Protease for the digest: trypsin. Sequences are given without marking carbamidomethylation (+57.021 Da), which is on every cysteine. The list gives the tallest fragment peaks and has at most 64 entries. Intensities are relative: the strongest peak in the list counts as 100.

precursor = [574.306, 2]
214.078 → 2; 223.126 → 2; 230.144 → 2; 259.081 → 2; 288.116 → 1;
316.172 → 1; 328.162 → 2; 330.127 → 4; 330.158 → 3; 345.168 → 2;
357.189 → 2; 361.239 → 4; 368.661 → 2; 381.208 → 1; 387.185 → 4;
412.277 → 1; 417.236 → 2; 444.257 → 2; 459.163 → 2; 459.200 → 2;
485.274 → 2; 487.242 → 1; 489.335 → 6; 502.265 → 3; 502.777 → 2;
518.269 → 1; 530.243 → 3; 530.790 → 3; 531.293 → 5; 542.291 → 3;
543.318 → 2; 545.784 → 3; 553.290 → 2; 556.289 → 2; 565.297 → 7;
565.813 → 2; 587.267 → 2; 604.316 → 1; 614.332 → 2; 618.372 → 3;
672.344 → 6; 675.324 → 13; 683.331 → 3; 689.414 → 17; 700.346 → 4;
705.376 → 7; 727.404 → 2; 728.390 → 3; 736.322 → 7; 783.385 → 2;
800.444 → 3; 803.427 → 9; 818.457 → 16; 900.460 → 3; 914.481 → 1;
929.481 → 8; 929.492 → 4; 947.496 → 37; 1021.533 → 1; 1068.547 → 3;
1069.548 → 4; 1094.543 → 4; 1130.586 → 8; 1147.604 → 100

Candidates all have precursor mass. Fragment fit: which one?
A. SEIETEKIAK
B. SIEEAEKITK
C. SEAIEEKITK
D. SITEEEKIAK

Selected: B, SIEEAEKITK.

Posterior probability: 99%
Matched peaks:
230.144 y2-H2O
330.127 internal EEA
330.158 b3
361.239 y3
459.200 b4
489.335 y4
530.243 b5
530.790 y9^2
565.297 precursor-H2O^2
618.372 y5
689.414 y6
800.444 y7-H2O
818.457 y7
900.460 b8
929.492 y8-H2O
947.496 y8
1147.604 precursor